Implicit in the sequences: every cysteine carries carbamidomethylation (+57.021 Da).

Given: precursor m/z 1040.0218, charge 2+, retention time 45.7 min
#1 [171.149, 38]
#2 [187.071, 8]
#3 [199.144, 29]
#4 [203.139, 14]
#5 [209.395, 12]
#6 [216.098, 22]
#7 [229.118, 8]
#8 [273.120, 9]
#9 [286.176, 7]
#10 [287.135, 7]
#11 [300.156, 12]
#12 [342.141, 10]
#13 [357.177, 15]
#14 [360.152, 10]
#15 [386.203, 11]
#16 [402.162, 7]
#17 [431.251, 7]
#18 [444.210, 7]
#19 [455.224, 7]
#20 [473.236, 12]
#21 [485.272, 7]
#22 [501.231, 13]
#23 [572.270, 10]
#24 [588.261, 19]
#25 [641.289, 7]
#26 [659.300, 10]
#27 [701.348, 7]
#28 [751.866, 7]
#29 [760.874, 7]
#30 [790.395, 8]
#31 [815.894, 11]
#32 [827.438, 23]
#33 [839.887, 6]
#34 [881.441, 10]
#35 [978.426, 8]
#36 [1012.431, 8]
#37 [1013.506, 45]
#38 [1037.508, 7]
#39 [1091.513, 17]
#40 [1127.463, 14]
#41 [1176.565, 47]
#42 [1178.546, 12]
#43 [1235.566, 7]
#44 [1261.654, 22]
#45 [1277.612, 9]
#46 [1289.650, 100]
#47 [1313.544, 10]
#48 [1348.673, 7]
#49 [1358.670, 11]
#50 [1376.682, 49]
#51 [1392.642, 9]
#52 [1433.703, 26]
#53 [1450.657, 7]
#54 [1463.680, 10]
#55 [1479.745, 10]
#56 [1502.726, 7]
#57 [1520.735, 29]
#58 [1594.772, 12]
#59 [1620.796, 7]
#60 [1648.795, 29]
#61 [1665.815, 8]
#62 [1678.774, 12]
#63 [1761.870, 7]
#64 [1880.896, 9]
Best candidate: VVSQADARGEYLSGSQLDAL
Reliability: firm, 99%
Next best: none close
Mods: none
Molecular formula: C88H143N25O33
Cleavages seen: 15 of 19
Protein match: C-phycocyanin beta subunit (cpcB, Q54714)
Residues: 8-27
Protein's organism: Synechocystis sp.
Specificity: one end was not made by the enzyme
Stretches of unproven order: A7-R8, G9-E10, A19-L20
What each peak is: 171.15 [a2]; 187.07 [internal-AD]; 199.14 [b2]; 203.14 [y2]; 216.10 [internal-SQ]; 229.12 [internal-LD]; 273.12 [internal-GSQ]; 286.18 [b3]; 287.14 [internal-SQA]; 300.16 [y3-H2O]; 357.18 [internal-QLD]; 360.15 [internal-SGSQ]; 386.20 [internal-VSQA]; 402.16 [internal-SQAD]; 431.25 [y4]; 444.21 [internal-SQLD]; 485.27 [b5]; 751.87 [b15-H2O^2]; 760.87 [b15^2]; 790.40 [y8]; 815.89 [b16-H2O^2]; 827.44 [b8]; 881.44 [b17^2]; 1013.51 [b10]; 1176.57 [b11]; 1261.65 [a12]; 1289.65 [b12]; 1358.67 [b13-H2O]; 1376.68 [b13]; 1433.70 [b14]; 1479.75 [y14]; 1502.73 [b15-H2O]; 1520.74 [b15]; 1594.77 [y15]; 1620.80 [a16]; 1648.80 [b16]; 1665.82 [y16]; 1761.87 [b17]; 1880.90 [y18]

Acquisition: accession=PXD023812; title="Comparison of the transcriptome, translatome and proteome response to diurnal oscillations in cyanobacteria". Species of origin: Synechocystis sp. PCC 6803 substr. GT-I. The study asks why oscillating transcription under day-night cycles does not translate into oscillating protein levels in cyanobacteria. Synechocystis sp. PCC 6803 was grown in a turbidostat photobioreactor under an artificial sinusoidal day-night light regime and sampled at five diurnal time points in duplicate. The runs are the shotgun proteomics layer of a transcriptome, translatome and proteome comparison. Peptides were generated by digestion with trypsin. The measurements used Q Exactive HF as the mass spectrometer and HCD for fragmentation.